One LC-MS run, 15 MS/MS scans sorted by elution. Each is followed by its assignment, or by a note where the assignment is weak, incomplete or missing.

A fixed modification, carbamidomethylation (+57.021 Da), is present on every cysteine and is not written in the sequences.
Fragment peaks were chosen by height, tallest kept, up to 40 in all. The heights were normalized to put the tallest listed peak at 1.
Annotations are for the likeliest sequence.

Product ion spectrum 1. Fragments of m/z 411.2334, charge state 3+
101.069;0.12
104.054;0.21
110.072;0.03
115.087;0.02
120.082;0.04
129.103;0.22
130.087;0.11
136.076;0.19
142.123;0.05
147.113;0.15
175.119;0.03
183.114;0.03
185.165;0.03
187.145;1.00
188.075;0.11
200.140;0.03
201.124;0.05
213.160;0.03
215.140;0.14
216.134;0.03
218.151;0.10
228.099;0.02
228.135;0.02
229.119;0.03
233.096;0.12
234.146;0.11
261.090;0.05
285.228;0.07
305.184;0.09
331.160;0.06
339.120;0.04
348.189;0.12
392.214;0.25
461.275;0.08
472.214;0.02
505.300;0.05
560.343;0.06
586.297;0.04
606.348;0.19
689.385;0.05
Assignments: none made
First choice: no reliable match

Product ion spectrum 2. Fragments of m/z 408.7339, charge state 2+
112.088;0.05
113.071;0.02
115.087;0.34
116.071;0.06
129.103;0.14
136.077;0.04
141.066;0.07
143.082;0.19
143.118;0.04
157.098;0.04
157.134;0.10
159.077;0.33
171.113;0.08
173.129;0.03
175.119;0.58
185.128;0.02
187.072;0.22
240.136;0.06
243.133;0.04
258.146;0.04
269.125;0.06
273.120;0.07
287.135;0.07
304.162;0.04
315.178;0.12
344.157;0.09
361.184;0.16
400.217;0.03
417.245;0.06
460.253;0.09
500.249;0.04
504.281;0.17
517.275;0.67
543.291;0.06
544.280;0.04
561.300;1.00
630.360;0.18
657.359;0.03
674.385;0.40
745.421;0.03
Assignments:
immonium R-NH3	112.088
a2	115.087
b2	143.082
LG-CO internal	143.118
AL-CO internal	157.134
LG internal	171.113
y1	175.119
AL internal	185.128
LGS-H2O internal	240.136
LE internal	243.133
LGS internal	258.146
y2-NH3	287.135
y2	304.162
b5	400.217
y3	417.245
y4	504.281
y5-H2O	543.291
y5	561.300
y6-NH3	657.359
y6	674.385
y7	745.421
First choice: AALGSLER, probability 0.99
Chemical formula: C34H61N11O12
Precursor mass error: +3.8 ppm
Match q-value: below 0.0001
Apparently also in the isolation window: DALGVADR (2+, m/z 408.72): b2 187.072, y3 361.184, y4 460.253, y5 517.275, y6 630.360

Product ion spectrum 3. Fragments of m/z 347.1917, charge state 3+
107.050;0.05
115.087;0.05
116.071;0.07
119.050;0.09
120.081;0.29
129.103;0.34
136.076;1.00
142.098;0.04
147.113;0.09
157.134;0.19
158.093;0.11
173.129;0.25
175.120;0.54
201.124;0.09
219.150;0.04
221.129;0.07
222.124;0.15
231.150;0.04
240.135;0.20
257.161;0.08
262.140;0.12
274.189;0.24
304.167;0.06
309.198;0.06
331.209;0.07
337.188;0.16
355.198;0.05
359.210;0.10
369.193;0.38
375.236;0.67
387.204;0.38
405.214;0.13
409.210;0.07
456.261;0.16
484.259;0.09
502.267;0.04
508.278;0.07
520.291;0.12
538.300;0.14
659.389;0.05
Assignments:
immonium F	120.081
immonium Y	136.076
y1-NH3	158.093
TV-CO internal	173.129
y1	175.120
TV internal	201.124
b2-H2O	240.135
y2-NH3	257.161
y2	274.189
y3	375.236
b3-H2O	387.204
b3	405.214
b4-H2O	484.259
b4	502.267
y4-H2O	520.291
y4	538.300
First choice: EKFPYTVR, probability 0.99
Chemical formula: C49H74N12O13
Precursor mass error: +3.3 ppm
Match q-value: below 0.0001

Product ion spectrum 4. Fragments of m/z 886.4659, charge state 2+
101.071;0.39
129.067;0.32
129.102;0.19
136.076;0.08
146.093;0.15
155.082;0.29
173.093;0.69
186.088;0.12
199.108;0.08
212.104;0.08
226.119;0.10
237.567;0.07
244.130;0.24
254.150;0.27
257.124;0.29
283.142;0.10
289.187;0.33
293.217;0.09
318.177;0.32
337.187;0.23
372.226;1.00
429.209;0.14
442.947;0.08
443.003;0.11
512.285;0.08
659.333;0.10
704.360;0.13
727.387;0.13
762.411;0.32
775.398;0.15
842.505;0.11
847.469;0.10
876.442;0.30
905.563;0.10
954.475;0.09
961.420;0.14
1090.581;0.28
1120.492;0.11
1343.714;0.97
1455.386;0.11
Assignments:
immonium Q	101.071
AG internal	129.067
y1-H2O	129.102
b2-H2O	155.082
b2	173.093
GQ internal	186.088
TP internal	199.108
b3-H2O	226.119
b3	244.130
PGV internal	254.150
AGQ internal	257.124
b4-H2O	283.142
y4	372.226
b5	429.209
y6-H2O	512.285
y8	704.360
y16-H2O++	727.387
y9	775.398
y10	876.442
y12	1090.581
y15	1343.714
First choice: TAAGQPGVTLTASSGTPGAK, probability 0.90
Chemical formula: C74H126N22O28
Precursor mass error: +3.4 ppm
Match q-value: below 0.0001

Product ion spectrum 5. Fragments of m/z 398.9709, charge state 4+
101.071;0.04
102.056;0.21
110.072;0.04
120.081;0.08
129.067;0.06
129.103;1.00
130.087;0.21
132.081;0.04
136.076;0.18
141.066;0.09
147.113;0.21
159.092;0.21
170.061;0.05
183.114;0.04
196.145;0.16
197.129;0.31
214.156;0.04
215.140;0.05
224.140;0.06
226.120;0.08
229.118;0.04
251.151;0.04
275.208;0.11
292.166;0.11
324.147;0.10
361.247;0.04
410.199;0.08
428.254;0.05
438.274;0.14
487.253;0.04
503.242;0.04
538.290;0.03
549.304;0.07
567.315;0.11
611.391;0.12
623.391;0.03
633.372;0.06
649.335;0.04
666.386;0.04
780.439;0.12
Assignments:
a1	101.071
immonium E	102.056
y1-H2O	129.103
y1-NH3	130.087
immonium Y	136.076
y1	147.113
a2	214.156
b2-H2O	224.140
y2	275.208
LADK internal	428.254
y3	438.274
y4-H2O	549.304
y4	567.315
y5	666.386
First choice: QLADKLEEVEYKK, probability 0.90
Chemical formula: C71H117N17O24
Precursor mass error: +5.5 ppm
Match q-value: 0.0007

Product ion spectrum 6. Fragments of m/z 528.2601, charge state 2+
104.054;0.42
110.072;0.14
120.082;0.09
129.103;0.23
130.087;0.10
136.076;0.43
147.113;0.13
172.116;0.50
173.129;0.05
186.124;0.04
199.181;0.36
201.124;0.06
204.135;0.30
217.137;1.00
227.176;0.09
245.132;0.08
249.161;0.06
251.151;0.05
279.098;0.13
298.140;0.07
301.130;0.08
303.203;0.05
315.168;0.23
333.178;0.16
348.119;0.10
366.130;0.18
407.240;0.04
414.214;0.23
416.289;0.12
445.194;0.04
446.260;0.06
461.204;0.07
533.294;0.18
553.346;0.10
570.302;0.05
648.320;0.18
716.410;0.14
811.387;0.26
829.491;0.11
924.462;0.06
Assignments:
immonium M	104.054
y1-H2O	129.103
y1-NH3	130.087
immonium Y	136.076
y1	147.113
SL-CO internal	173.129
y2-H2O	186.124
SL internal	201.124
y2	204.135
a2	217.137
b2	245.132
YD internal	279.098
y3-H2O	315.168
y3	333.178
YDS-H2O internal	348.119
YDS internal	366.130
DSLE internal	445.194
y4	446.260
y5	533.294
y6	648.320
y7	811.387
y8	924.462
First choice: MLYDSLEGK, probability 0.99
Chemical formula: C46H74N10O16S
Precursor mass error: +4.9 ppm
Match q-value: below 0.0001
Apparently also in the isolation window: LIIYHLGVK (2+, m/z 528.34): b2 227.176, y3 303.203, y4 416.289, y5 553.346, y6 716.410, y7 829.491

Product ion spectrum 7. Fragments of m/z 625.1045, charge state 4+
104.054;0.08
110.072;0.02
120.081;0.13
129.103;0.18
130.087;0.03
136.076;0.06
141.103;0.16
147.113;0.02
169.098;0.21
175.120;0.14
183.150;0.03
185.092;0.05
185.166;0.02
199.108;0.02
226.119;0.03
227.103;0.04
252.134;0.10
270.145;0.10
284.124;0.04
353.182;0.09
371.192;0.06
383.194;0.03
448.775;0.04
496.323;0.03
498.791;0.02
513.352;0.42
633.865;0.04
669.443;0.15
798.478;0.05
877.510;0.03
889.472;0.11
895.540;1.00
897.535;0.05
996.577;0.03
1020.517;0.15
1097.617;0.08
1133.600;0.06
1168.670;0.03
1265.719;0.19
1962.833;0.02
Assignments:
immonium M	104.054
immonium F	120.081
PA-CO internal	141.103
PA internal	169.098
y1	175.120
TP internal	199.108
PE internal	227.103
PAT-H2O internal	252.134
PAT internal	270.145
PEG internal	284.124
PATT internal	371.192
PEGV internal	383.194
y4-NH3	496.323
y9++	498.791
y4	513.352
y6	669.443
y7	798.478
y8-H2O	877.510
b8	889.472
y8	895.540
y9	996.577
b9	1020.517
y10	1097.617
b10	1133.600
y11	1168.670
y12	1265.719
First choice: VKLQGFTDMIVPATTPEGVPIKR, probability 0.99
Chemical formula: C113H189N29O32S
Precursor mass error: +4.6 ppm
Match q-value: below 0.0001

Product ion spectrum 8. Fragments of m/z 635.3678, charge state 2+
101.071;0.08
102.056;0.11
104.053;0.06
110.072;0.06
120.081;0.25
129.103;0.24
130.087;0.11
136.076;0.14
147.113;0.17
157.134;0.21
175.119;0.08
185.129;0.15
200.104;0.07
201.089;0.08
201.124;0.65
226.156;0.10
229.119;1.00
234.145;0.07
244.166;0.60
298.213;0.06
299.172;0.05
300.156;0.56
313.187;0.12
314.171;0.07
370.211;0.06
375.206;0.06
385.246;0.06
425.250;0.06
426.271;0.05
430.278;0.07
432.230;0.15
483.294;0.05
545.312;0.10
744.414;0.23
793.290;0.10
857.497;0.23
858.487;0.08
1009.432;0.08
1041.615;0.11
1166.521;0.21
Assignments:
immonium Q	101.071
immonium E	102.056
immonium M	104.053
y1-H2O	129.103
y1-NH3	130.087
y1	147.113
AI-CO internal	157.134
AI internal	185.129
AQ internal	200.104
EA internal	201.089
a2	201.124
y2-H2O	226.156
b2	229.119
y2	244.166
AIL internal	298.213
QLG internal	299.172
b3	300.156
LAQ internal	313.187
EAI internal	314.171
AQLG internal	370.211
y3	375.206
ILAQ internal	426.271
y4	432.230
y5	545.312
y7	744.414
y8	857.497
y10	1041.615
First choice: VEAILAQLGMPK, probability 0.99
Chemical formula: C57H100N14O16S
Precursor mass error: +3.8 ppm
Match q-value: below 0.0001

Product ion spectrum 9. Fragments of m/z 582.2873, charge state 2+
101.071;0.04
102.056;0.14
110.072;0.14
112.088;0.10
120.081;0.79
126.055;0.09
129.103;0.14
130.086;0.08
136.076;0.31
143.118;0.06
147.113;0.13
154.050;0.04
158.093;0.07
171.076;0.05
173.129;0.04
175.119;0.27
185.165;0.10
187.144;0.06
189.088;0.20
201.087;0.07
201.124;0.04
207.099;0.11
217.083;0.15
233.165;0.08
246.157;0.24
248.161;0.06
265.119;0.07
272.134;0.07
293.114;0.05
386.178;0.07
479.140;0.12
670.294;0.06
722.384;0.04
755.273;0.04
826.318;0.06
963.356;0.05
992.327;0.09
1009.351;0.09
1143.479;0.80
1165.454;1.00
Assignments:
immonium E	102.056
immonium F	120.081
y1-H2O	129.103
y1-NH3	130.086
immonium Y	136.076
y1	147.113
a2	189.088
b2	217.083
y2	248.161
First choice: SEFLEYFTK, probability 0.90
Chemical formula: C56H78N10O17
Precursor mass error: +4.6 ppm
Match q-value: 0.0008

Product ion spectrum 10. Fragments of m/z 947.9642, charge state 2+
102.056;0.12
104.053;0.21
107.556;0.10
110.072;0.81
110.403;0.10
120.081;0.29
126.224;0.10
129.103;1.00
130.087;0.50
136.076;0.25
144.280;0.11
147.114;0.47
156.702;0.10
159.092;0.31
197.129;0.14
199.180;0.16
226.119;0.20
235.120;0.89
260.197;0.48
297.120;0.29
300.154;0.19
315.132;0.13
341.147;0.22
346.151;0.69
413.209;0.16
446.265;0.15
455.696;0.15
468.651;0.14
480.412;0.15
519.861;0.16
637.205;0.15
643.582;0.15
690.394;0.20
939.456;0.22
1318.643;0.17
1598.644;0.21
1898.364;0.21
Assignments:
immonium E	102.056
immonium M	104.053
immonium H	110.072
y1-H2O	129.103
y1-NH3	130.087
y1	147.114
immonium W	159.092
b2	235.120
y2	260.197
LGE internal	300.154
PEN internal	341.147
b3-H2O	346.151
y4	446.265
y6	690.394
prec-NH3++	939.456
y11	1318.643
First choice: HPENVQAWENMLGELK, probability 0.90
Chemical formula: C83H127N23O26S
Precursor mass error: +5.0 ppm
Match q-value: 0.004

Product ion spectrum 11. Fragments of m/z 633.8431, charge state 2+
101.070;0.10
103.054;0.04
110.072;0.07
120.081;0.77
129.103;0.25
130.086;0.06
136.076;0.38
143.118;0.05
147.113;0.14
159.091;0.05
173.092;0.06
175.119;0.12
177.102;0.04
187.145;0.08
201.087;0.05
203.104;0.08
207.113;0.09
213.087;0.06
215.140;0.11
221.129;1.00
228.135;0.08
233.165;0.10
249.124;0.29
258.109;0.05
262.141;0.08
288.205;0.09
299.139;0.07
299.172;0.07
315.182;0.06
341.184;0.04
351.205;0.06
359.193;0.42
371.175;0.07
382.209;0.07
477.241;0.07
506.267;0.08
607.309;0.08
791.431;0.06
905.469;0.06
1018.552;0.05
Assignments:
immonium F	120.081
y1-H2O	129.103
y1-NH3	130.086
y1	147.113
LT-CO internal	187.145
PD internal	213.087
LT internal	215.140
a2	221.129
LN internal	228.135
b2	249.124
y2	262.141
LNA internal	299.172
y3-H2O	341.184
y3	359.193
y4	506.267
y5	607.309
y7	791.431
y8	905.469
y9	1018.552
First choice: TFLNALTFPDK, probability 0.99
Chemical formula: C60H91N13O17
Precursor mass error: +4.8 ppm
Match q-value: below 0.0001

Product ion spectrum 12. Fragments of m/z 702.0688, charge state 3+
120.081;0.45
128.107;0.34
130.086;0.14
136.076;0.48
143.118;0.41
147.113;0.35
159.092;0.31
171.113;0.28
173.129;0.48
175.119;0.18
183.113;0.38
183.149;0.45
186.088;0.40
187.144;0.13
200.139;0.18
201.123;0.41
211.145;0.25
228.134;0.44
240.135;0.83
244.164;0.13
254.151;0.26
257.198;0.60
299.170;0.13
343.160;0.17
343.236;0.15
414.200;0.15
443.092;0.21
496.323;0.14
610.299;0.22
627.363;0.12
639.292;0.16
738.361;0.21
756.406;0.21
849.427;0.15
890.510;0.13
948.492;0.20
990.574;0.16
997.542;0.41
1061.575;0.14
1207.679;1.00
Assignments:
y1-NH3	130.086
y1	147.113
a2	173.129
b2-H2O	183.113
b2	201.123
b3-H2O	240.135
IAN internal	299.170
NLD internal	343.160
ANLD internal	414.200
y4	496.323
y5	627.363
y6	756.406
y9	997.542
y11	1207.679
First choice: VTGIANLDLPLGAIEMHVIK, probability 0.90
Chemical formula: C95H162N24O27S
Precursor mass error: +4.0 ppm
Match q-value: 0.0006

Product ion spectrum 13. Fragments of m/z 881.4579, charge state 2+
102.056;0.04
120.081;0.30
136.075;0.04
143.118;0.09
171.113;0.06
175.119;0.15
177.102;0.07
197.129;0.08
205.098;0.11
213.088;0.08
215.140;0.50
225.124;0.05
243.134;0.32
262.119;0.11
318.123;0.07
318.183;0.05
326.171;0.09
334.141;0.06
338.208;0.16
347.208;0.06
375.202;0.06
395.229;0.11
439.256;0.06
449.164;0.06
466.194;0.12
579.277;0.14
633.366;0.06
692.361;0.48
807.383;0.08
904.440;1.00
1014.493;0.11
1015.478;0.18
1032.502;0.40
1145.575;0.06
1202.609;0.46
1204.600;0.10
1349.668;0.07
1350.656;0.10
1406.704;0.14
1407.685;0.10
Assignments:
a1	102.056
immonium F	120.081
LG-CO internal	143.118
LG internal	171.113
y1	175.119
GF-CO internal	177.102
GF internal	205.098
PD internal	213.088
a2	215.140
b2-H2O	225.124
b2	243.134
GFG internal	262.119
y2-NH3	318.123
LGF internal	318.183
PDI internal	326.171
b3-H2O	338.208
LGFG internal	375.202
b4-H2O	395.229
PDII internal	439.256
y3-NH3	449.164
y3	466.194
y4	579.277
y5	692.361
y6	807.383
y7	904.440
y8-H2O	1014.493
y8-NH3	1015.478
y8	1032.502
y9	1145.575
y10	1202.609
y11	1349.668
y12	1406.704
First choice: ELLGFGIQPDIIMCR, probability 0.99
Chemical formula: C78H128N20O22S2
Precursor mass error: +3.3 ppm
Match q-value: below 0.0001

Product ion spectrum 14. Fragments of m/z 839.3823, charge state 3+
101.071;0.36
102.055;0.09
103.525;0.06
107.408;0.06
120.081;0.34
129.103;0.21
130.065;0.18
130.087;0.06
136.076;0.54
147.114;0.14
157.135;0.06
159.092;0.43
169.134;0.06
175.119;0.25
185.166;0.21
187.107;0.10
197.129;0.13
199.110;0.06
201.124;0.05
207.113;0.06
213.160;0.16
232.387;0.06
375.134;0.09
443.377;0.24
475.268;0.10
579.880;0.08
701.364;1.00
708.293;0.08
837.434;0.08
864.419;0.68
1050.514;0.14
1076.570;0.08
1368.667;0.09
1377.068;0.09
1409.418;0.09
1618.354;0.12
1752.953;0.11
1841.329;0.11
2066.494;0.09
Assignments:
immonium Q	101.071
immonium E	102.055
immonium F	120.081
immonium Y	136.076
immonium W	159.092
y1	175.119
SV internal	187.107
LS internal	201.124
b3	375.134
y5	475.268
y7	701.364
b5	708.293
y8	864.419
y10	1050.514
First choice: MDQFWDSWQELSVYPESAAAR, probability 0.90
Chemical formula: C113H158N28O36S
Precursor mass error: +5.4 ppm
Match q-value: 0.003

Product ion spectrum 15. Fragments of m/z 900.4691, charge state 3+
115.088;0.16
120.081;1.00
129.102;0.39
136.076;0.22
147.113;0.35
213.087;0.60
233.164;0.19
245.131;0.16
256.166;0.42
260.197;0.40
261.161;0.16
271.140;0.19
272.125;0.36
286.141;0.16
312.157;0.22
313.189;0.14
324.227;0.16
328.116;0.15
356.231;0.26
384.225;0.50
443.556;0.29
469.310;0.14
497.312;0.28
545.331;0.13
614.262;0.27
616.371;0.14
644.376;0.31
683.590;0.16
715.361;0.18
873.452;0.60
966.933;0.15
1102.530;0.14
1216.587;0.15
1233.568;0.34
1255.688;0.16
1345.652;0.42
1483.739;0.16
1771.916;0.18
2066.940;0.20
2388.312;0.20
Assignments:
a2	115.088
immonium F	120.081
y1-H2O	129.102
y1	147.113
DP internal	213.087
IF-CO internal	233.164
LM internal	245.131
b3	256.166
y2	260.197
IF internal	261.161
GLD internal	286.141
PDV internal	312.157
ALAG internal	313.189
DPD internal	328.116
a5	356.231
b5	384.225
b6	497.312
y5	545.331
PCAGLD internal	614.262
y6	616.371
b7	644.376
y8	873.452
y10	1102.530
y11	1233.568
First choice: AALAGIFIADPDVVLMDNPCAGLDIK, probability 0.90
Chemical formula: C120H195N29O37S2
Precursor mass error: +5.4 ppm
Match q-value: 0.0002

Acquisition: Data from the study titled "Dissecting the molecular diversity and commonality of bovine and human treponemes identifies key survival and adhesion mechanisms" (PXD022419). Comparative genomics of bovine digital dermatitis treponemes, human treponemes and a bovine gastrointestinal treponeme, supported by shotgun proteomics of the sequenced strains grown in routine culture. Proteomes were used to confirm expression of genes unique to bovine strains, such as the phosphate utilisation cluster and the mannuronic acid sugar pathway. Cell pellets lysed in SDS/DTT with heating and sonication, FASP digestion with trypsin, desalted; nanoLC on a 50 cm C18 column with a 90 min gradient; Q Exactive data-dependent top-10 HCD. Enzyme: trypsin. MS instrument: Q Exactive.